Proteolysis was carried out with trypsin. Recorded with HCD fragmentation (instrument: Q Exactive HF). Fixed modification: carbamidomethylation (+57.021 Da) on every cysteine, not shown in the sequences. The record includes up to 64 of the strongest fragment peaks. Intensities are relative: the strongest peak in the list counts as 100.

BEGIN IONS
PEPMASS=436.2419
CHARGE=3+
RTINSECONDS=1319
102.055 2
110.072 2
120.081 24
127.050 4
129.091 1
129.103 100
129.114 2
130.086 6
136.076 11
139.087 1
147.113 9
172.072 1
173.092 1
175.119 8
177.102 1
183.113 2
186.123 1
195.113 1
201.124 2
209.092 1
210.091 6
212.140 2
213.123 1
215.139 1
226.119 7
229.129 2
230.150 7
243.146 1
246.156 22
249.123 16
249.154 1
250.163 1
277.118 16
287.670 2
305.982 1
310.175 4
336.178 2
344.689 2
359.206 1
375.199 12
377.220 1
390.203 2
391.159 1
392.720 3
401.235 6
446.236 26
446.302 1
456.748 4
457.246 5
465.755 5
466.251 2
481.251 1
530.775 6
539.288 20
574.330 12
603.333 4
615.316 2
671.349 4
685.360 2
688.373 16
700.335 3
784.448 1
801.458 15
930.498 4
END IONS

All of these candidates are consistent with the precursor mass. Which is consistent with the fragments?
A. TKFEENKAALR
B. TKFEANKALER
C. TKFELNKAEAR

Candidate C.

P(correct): 99%
Identified fragments: 446.236 -> y4, 120.081 -> imm F, 246.156 -> y2, 539.288 -> y9++, 277.118 -> internal-FE, 688.373 -> y6, 249.123 -> internal-FE-CO, 801.458 -> y7, 375.199 -> y3, 574.330 -> y5, 175.119 -> y1, 230.150 -> b2, 401.235 -> y7++, 530.775 -> y9-NH3++, 465.755 -> y8++, 457.246 -> y8-NH3++, 671.349 -> y6-NH3, 603.333 -> y10++, 310.175 -> b5++, 930.498 -> y8, 456.748 -> y8-H2O++, 392.720 -> y7-NH3++, 129.114 -> imm R, 344.689 -> y6++, 212.140 -> b2-H2O, 390.203 -> internal-FEL, 102.055 -> imm E, 336.178 -> y6-NH3++, 287.670 -> y5++, 229.129 -> y2-NH3, 359.206 -> b3-H2O, 213.123 -> b2-NH3, 377.220 -> b3, 243.146 -> internal-NK